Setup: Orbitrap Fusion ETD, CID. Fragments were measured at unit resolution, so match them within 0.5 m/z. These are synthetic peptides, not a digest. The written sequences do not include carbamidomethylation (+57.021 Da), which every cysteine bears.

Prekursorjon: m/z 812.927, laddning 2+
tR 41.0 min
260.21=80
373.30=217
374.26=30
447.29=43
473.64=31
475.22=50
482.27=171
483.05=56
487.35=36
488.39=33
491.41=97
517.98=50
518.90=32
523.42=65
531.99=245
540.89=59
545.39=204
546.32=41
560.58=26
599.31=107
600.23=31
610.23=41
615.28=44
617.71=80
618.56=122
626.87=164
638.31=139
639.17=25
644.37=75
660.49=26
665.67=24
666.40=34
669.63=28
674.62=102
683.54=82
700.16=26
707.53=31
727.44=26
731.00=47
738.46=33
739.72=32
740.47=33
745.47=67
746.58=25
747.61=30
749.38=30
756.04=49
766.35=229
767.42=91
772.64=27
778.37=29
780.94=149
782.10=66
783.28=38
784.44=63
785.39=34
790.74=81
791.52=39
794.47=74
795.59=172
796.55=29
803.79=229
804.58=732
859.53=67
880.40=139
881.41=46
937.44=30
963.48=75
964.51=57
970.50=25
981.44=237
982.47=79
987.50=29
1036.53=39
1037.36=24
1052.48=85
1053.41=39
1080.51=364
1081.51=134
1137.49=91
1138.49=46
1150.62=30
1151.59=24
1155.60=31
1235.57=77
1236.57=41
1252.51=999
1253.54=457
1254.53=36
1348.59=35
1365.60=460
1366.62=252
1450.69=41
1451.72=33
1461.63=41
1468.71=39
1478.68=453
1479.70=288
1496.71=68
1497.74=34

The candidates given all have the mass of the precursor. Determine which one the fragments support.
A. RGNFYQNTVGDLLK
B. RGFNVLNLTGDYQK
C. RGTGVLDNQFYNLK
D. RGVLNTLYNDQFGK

Choose A, RGNFYQNTVGDLLK. For the b and y ions, the match counts are 25 for A, 6 for B, 9 for C and 5 for D.

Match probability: 0.99
Assigned peaks: 260.21 [y2] | 373.30 [y3] | 374.26 [y3 iso1] | 447.29 [a4] | 475.22 [b4] | 491.41 [b8^2] | 545.39 [y5] | 546.32 [y5 iso1] | 610.23 [a5] | 626.87 [b11^2] | 638.31 [b5] | 639.17 [b5 iso1] | 644.37 [y6] | 683.54 [b12^2] | 727.44 [y7-H2O] | 745.47 [y7] | 746.58 [y7 iso1] | 749.38 [b6-NH3] | 766.35 [b6] | 767.42 [b6 iso1] | 803.79 [parent-H2O^2] | 859.53 [y8] | 880.40 [b7] | 881.41 [b7 iso1] | 963.48 [b8-H2O] | 970.50 [y9-NH3] | 981.44 [b8] | 982.47 [b8 iso1] | 987.50 [y9] | 1052.48 [a9] | 1080.51 [b9] | 1081.51 [b9 iso1] | 1137.49 [b10] | 1138.49 [b10 iso1] | 1150.62 [y10] | 1151.59 [y10 iso1] | 1235.57 [b11-NH3] | 1236.57 [b11-NH3 iso1] | 1252.51 [b11] | 1253.54 [b11 iso1] | 1348.59 [b12-NH3] | 1365.60 [b12] | 1366.62 [b12 iso1] | 1461.63 [b13-NH3] | 1468.71 [y13] | 1478.68 [b13] | 1479.70 [b13 iso1]